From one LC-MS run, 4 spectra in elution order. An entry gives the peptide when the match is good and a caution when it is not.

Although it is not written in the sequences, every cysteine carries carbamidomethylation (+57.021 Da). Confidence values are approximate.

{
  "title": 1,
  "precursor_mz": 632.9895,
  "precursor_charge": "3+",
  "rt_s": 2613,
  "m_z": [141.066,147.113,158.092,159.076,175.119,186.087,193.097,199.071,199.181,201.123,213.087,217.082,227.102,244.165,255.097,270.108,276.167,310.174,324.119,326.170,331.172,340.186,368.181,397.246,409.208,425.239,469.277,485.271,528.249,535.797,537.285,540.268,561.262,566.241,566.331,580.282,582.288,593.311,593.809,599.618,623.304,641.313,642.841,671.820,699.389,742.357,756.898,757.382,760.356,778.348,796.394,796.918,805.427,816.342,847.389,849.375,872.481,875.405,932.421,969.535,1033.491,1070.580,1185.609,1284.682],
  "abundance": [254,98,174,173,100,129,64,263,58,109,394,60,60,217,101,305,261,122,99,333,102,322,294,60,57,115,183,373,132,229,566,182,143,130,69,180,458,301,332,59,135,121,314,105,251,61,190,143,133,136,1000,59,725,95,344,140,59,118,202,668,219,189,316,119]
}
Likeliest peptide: ASQ(deam)PDLVDTPTSSKPQPK
Reliability: 99%
Other contenders: none
Peaks accounted for:
m/z 141.066: b2-H2O
m/z 147.113: y1
m/z 159.076: b2
m/z 244.165: y2
m/z 270.108: b3-H2O
m/z 326.170: PDL internal
m/z 425.239: PDLV internal
m/z 469.277: y4
m/z 485.271: y9 2+
m/z 535.797: y10 2+
m/z 537.285: y15 3+
m/z 540.268: PDLVD internal
m/z 593.311: y11 2+
m/z 593.809: y11 2+ isotope
m/z 641.313: PDLVDT internal
m/z 642.841: y12 2+
m/z 699.389: y13 2+
m/z 756.898: y14 2+
m/z 796.918: y15-NH3 2+
m/z 805.427: y15 2+
m/z 872.481: y8
m/z 969.535: y9
m/z 1070.580: y10
m/z 1185.609: y11
m/z 1284.682: y12

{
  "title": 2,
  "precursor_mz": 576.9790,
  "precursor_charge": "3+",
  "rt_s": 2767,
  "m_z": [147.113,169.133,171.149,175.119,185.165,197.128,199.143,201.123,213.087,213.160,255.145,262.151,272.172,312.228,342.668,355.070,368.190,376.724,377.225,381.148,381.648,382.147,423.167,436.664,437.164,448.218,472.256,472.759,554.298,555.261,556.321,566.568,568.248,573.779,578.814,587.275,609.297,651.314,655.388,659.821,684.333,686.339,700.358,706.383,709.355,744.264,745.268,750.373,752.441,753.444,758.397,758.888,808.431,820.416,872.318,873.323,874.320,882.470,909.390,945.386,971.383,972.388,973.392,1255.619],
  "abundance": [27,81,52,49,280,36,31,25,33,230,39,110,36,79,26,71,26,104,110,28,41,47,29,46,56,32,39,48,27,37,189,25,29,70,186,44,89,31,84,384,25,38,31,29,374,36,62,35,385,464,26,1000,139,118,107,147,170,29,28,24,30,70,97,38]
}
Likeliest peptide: IVVVTAGVRQ(deam)QEGESR
Reliability: 55%
Other contenders: IVVVTAGVRQQ(deam)EGESR (confidence 45%)
Peaks accounted for under the best match:
m/z 171.149: VV-CO internal
m/z 175.119: y1
m/z 185.165: a2
m/z 199.143: VV internal
m/z 201.123: VT internal
m/z 213.160: b2
m/z 262.151: y2
m/z 312.228: b3
m/z 448.218: y4
m/z 573.779: y10 2+
m/z 609.297: y11 2+
m/z 651.314: y12-NH3 2+
m/z 659.821: y12 2+
m/z 709.355: y13 2+
m/z 750.373: y14-NH3 2+
m/z 758.888: y14 2+
m/z 808.431: y15 2+

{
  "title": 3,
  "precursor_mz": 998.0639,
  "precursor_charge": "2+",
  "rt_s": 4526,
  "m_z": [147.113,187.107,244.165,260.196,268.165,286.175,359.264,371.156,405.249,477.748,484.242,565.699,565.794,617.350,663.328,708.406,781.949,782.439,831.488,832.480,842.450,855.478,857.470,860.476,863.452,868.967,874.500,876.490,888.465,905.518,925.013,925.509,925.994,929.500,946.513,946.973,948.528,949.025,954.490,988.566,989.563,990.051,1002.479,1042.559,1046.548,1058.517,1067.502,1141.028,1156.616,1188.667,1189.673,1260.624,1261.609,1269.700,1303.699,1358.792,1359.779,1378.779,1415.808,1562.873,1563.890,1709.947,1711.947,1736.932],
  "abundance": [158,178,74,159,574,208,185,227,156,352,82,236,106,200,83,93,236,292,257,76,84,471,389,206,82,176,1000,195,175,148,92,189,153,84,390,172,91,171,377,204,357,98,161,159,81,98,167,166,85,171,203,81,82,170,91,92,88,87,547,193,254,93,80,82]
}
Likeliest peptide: VSVFFGGLSIKKDEEVLK
Reliability: 99%
Other contenders: none
Peaks accounted for:
m/z 147.113: y1
m/z 187.107: b2
m/z 260.196: y2
m/z 268.165: b3-H2O
m/z 286.175: b3
m/z 359.264: y3
m/z 617.350: y5
m/z 708.406: y13 2+
m/z 781.949: y14 2+
m/z 842.450: y7-H2O
m/z 855.478: y15 2+
m/z 860.476: y7
m/z 925.013: b17 2+
m/z 925.509: b17 2+ isotope
m/z 948.528: y17 2+
m/z 949.025: y17 2+ isotope
m/z 988.566: y8
m/z 1188.667: y10
m/z 1189.673: y10 isotope
m/z 1358.792: y12
m/z 1378.779: b13
m/z 1415.808: y13
m/z 1562.873: y14
m/z 1709.947: y15

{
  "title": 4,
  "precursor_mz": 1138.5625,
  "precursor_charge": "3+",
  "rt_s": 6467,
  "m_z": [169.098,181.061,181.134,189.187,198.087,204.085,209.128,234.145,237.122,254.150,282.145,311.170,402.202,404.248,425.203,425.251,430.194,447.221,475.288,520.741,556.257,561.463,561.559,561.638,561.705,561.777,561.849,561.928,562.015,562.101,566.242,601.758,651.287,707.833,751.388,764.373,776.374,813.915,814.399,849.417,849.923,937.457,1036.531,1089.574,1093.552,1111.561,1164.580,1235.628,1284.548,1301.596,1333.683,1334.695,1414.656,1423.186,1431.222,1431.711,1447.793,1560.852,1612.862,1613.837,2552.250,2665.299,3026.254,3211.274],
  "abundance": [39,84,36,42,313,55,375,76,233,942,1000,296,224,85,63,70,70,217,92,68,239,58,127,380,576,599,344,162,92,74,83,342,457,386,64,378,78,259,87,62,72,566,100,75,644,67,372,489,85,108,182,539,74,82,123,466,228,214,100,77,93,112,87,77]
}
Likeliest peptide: DFIKN(deam)MITGTSQADCAVLIVAAGVGEFEAGISK
Reliability: 65%
Other contenders: DFIKNMITGTSQ(deam)ADCAVLIVAAGVGEFEAGISK (confidence 15%); DFIKNMITGTSQADCAVLIVAAGVGEFEAGISK via the M+1 peak (confidence 10%)
Peaks accounted for under the best match:
m/z 234.145: y2
m/z 404.248: y4
m/z 475.288: y5
m/z 561.777: b10 2+
m/z 751.388: y7
m/z 937.457: y9
m/z 1036.531: y10
m/z 1093.552: y11
m/z 1164.580: y12
m/z 1235.628: y13
m/z 1334.695: y14
m/z 1447.793: y15
m/z 1560.852: y16

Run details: Sample species: Homo sapiens. The protease used was trypsin. Fragmentation type: HCD.